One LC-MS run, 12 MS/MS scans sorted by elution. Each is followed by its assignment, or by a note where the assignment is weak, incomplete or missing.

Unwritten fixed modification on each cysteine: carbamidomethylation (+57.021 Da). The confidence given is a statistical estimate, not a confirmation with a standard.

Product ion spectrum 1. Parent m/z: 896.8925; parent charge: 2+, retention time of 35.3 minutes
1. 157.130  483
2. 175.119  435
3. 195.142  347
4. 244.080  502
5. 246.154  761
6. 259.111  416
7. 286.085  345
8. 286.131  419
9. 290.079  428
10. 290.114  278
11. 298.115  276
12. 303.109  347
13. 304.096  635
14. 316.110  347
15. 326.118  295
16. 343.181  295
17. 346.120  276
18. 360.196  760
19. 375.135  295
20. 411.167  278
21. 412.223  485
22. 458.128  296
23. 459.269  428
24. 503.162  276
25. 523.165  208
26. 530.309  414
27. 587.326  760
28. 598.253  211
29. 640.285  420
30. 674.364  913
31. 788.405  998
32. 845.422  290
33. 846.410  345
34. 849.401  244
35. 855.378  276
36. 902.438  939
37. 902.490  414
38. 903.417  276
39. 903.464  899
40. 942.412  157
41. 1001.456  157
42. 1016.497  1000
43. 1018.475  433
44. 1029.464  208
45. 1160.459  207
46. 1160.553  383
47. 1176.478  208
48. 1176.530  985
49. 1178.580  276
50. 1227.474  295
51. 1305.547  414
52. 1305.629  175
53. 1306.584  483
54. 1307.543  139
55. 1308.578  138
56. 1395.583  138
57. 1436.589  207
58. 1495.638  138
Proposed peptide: not identified

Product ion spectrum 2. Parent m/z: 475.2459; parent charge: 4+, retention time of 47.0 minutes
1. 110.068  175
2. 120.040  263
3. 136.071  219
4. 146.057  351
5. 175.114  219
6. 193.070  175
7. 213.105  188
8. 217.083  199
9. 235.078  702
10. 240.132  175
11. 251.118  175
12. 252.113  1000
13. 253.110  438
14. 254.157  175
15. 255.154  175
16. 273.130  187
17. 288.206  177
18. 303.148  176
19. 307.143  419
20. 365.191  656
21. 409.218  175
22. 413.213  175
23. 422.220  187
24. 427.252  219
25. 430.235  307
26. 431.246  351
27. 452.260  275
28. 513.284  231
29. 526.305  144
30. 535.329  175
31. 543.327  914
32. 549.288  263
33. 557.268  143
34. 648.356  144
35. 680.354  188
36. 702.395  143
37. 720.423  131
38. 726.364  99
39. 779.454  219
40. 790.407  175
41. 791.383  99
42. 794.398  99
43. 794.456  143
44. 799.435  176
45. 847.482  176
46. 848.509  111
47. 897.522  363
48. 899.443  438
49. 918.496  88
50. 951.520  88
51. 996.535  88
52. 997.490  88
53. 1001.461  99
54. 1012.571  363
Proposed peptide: unassigned

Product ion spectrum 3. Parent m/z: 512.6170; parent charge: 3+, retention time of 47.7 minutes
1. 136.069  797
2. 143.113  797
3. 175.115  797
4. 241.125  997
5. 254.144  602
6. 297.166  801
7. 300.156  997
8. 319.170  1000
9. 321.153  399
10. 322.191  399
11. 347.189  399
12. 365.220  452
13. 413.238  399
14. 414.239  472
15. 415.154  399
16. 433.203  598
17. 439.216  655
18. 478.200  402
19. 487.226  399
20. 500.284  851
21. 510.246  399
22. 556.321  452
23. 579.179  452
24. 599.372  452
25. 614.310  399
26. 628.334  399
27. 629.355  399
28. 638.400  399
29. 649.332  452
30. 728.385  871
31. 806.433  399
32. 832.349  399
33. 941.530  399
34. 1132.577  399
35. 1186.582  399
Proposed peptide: no reliable match

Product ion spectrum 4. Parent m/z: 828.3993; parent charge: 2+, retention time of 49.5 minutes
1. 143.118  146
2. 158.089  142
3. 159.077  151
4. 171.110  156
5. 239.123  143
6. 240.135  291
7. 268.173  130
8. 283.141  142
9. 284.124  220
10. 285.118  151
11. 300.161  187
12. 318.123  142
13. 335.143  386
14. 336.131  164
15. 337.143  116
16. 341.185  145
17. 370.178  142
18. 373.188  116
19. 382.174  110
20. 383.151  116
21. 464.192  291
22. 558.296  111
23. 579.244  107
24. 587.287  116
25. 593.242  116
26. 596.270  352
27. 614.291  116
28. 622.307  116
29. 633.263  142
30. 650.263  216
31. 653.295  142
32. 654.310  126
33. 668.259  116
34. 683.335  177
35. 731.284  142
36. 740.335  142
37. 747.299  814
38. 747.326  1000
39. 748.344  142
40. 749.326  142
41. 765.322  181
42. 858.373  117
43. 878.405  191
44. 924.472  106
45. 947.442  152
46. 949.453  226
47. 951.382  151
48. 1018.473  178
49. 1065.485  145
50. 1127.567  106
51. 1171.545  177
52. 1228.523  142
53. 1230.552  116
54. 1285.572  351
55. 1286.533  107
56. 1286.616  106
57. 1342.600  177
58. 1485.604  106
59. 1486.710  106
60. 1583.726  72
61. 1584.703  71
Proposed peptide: none found

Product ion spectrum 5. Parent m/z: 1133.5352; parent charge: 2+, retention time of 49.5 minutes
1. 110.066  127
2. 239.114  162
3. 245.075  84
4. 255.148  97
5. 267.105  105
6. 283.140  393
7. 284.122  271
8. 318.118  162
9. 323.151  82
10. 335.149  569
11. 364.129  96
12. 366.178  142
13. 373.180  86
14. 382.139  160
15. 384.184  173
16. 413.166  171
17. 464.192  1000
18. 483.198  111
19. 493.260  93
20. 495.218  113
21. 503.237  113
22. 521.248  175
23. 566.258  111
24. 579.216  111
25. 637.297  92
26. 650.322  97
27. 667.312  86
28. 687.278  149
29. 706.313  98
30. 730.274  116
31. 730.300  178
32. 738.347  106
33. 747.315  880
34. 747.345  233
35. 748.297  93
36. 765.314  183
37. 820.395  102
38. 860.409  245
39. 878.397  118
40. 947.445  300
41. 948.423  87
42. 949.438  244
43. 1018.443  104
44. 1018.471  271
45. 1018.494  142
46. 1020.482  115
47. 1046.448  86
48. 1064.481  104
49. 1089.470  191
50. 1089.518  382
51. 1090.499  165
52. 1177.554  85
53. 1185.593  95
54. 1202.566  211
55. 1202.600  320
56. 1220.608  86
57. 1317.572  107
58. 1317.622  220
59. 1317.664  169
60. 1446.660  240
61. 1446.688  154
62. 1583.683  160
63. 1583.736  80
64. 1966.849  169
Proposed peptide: IGEPGQTHEDLAASLPADECR (0.99)
Peak labels: internal TH 239.114 | internal PGQ 283.140 | y2-NH3 318.118 | y2 335.149 | internal HED-H2O 364.129 | internal HED 382.139 | internal PADE 413.166 | y3 464.192 | internal PGQTH 521.248 | y4 579.216 | y6-NH3 730.274 | y6 747.315 | b8 820.395 | y7 860.409 | y8 947.445 | b9 949.438 | y9 1018.471 | b20(2+) 1046.448 | b10 1064.481 | y10 1089.518 | b11 1177.554 | y11 1202.600 | y12 1317.622 | y13 1446.660 | y14 1583.736

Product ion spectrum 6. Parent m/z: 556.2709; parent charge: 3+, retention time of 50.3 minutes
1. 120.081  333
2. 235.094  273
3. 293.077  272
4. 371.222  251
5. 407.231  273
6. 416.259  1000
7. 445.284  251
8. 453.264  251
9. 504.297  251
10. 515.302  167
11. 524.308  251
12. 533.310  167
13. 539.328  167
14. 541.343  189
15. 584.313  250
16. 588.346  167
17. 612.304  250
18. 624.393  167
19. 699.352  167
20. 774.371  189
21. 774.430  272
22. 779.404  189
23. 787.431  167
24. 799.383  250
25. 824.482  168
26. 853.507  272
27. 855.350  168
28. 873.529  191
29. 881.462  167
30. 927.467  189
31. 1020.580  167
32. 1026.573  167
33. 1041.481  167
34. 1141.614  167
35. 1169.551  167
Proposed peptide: none found

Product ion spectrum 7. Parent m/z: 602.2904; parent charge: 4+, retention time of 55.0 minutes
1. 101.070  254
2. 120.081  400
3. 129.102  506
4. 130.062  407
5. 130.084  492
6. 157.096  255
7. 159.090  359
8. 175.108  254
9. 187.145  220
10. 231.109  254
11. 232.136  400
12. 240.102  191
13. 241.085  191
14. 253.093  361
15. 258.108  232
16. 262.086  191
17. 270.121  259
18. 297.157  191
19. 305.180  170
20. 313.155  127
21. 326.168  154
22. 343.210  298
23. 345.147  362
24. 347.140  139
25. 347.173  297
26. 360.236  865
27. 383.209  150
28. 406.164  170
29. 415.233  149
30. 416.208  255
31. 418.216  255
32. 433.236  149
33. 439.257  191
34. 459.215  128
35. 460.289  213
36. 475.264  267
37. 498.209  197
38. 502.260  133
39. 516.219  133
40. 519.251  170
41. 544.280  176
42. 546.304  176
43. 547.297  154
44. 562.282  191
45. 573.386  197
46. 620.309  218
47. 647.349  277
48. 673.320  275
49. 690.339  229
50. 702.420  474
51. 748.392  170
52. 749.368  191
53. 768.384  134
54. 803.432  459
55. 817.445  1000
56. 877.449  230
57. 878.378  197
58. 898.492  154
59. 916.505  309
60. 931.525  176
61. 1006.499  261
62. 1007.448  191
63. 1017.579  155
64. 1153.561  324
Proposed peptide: no peptide assigned

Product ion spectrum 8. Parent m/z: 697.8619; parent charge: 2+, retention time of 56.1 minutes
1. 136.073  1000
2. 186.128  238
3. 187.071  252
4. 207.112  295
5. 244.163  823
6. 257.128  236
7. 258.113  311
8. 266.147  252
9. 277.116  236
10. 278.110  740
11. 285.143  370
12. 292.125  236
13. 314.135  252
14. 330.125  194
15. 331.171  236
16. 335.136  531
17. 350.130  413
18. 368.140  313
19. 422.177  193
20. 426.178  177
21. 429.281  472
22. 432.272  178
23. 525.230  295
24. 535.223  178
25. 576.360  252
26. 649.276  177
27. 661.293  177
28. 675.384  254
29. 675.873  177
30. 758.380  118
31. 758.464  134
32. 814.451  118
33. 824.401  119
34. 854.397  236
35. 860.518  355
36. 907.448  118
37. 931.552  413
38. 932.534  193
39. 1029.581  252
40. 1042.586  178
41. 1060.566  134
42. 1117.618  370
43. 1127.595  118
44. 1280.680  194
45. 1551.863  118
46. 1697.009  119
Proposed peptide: no peptide assigned

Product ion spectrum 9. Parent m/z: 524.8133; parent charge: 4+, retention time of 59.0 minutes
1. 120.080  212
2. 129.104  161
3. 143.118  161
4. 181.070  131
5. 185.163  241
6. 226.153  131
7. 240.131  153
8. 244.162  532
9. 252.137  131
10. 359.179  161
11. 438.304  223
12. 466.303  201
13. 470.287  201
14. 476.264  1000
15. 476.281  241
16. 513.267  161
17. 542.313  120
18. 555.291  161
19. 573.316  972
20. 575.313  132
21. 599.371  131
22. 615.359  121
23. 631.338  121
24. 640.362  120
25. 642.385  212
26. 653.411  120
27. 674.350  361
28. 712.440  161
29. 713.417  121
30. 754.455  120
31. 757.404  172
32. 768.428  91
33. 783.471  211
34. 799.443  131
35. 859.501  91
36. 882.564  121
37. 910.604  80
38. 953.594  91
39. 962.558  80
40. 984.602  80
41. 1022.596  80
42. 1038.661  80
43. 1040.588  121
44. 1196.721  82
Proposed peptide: VIKEGGKVVALTGAVTPPGFR (0.90)
Peak labels: immonium F 120.080 | a2 185.163 | internal PPG 252.137 | y4 476.264 | y5 573.316 | b14-H2O(2+) 653.411 | y6 674.350 | b7 712.440 | b18(2+) 859.501

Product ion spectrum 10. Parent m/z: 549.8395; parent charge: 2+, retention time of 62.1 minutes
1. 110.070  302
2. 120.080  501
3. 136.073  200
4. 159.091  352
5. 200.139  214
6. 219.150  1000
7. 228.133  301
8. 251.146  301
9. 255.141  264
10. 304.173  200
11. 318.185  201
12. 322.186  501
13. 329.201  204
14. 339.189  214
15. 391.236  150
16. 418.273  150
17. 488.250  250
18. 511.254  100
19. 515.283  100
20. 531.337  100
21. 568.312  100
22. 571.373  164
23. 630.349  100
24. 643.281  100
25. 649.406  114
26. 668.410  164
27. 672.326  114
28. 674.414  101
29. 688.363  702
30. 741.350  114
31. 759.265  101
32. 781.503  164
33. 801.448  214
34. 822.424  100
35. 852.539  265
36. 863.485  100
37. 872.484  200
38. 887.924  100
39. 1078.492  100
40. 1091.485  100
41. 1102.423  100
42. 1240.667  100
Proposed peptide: FVALHILTGK (0.65); anything else (0.35)
Peak labels: immonium H 110.070 | immonium F 120.080 | a2 219.150 | b3 318.185 | y4 418.273 | y6 668.410 | y7 781.503 | y8 852.539

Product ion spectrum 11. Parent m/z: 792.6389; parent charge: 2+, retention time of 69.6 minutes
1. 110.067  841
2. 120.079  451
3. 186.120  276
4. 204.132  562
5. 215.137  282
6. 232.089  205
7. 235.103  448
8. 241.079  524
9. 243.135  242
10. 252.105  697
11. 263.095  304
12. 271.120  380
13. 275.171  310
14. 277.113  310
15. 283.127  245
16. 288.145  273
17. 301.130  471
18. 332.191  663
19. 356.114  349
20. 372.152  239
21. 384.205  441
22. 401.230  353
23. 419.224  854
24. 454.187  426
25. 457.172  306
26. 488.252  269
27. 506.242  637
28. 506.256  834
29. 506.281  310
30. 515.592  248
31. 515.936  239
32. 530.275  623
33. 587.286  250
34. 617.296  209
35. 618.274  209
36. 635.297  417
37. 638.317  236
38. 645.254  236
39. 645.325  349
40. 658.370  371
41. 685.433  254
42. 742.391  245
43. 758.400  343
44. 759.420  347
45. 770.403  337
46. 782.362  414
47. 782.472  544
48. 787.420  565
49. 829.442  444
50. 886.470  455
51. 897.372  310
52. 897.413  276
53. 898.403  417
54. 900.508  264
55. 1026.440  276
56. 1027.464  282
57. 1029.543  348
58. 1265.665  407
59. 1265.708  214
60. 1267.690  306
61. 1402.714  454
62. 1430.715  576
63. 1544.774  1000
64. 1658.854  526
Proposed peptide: unknown

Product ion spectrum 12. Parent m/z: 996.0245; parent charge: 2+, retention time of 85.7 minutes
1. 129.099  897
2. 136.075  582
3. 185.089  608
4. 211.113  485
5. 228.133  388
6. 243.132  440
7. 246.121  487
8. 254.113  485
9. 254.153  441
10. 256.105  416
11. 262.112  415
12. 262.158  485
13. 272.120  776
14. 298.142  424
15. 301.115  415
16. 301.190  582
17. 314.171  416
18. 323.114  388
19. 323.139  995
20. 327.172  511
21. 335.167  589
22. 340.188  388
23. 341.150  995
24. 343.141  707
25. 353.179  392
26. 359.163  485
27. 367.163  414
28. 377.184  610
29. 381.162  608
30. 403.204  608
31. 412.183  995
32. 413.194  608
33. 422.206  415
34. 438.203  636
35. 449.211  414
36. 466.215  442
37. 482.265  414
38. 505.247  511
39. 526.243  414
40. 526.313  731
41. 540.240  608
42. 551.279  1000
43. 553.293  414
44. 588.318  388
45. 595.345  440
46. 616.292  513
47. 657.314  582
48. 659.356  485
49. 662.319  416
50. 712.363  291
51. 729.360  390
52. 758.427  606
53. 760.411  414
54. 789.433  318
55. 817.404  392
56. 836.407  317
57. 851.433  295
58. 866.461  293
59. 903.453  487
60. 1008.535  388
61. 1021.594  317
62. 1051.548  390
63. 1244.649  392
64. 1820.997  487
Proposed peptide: no reliable match

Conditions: Taxonomy: Arabidopsis thaliana. Protein correlation profiling of native soluble leaf extracts from Arabidopsis to predict the composition of endogenous protein complexes. RuBisCO-depleted cytosol-enriched extracts from two biological replicates were separated by size exclusion and ion exchange chromatography, and each fraction was analysed by label-free LC-MS/MS; elution profiles were clustered to predict complexes. The peptides result from digestion with trypsin.